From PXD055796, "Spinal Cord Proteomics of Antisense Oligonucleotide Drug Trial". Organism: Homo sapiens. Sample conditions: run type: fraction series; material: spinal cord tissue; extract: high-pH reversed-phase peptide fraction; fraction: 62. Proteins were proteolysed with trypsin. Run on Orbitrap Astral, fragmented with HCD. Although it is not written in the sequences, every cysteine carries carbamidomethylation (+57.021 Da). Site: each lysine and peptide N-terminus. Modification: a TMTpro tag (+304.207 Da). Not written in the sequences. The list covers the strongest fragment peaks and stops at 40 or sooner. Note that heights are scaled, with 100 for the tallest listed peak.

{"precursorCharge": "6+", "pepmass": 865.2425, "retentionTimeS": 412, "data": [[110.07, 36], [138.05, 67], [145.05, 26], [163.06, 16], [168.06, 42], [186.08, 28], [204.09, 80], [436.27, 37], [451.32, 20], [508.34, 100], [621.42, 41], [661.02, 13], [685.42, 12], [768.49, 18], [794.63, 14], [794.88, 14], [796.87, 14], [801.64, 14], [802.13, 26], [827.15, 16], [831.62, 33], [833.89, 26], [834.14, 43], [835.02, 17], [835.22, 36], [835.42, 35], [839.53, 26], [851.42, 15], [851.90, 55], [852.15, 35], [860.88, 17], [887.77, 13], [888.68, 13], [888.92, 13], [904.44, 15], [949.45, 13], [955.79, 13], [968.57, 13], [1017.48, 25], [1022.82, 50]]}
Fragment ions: none
Leading candidate: none found